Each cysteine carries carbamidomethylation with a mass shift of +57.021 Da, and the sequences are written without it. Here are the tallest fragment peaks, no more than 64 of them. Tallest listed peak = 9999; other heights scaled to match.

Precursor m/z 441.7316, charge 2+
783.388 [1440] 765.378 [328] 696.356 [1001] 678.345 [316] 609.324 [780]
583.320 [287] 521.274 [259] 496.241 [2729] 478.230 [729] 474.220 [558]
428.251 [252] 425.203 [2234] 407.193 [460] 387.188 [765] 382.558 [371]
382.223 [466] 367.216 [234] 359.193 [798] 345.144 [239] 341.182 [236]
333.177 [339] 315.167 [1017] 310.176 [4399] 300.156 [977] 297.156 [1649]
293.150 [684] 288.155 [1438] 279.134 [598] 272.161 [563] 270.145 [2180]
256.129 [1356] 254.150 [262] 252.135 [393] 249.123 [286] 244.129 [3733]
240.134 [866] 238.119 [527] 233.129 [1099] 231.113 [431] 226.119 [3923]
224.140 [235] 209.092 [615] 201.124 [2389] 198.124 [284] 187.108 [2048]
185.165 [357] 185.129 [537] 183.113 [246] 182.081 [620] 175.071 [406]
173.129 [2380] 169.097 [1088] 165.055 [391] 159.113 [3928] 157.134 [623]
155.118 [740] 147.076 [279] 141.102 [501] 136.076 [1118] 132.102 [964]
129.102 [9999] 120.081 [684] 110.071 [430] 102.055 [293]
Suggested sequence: VSSLADKY
Estimated confidence: firm, 99%
Competing matches: nothing close
Molecular formula: C39H63N9O14; Calculated mass: 881.4494 Da; Intensity explained: 46%; Backbone bonds with an ion: 7 of 7; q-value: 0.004; Source protein: Cytochrome b-c1 complex subunit 1, mitochondrial (ucr-1, P98080); Neutral mass: 881.449 Da; Order not shown by the fragments: none
Ions assigned: {"y_2": 310.18, "a_2": 159.11, "y_4": 496.24, "y_3": 425.20, "int SSL-H2O": 270.15, "b_2": 187.11, "y_7": 783.39, "int SSL": 288.16, "b_3-H2O": 256.13, "Imm-Y": 136.08, "b_2-H2O": 169.10, "int ADK": 315.17, "y_6": 696.36, "int LAD": 300.16, "int SSLA": 359.19, "y_5": 609.32, "int SLAD": 387.19, "y_4-H2O": 478.23, "y_2-NH3": 293.15, "y_1": 182.08, "int SLA": 272.16, "y_3-H2O": 407.19, "y_7-H2O": 765.38, "y_6-H2O": 678.35, "int SLA-H2O": 254.15, "int LADK": 428.25}

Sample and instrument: Sample origin: Caenorhabditis elegans. Sample conditions: strain: syp-4::ha(ie29); gfp::cosa-1(meIs8); genotype: HA-tagged SYP-4, GFP-tagged COSA-1; material: meiotic nuclei from germline; time: young adult (48 hours after L1); medium: peptone-enriched nematode growth medium with E. coli OP50; treatment: bait: anti-HA antibody (SYP-4::HA); extract: anti-HA immunoprecipitation, in-gel digestion. Cleaved with chymotrypsin.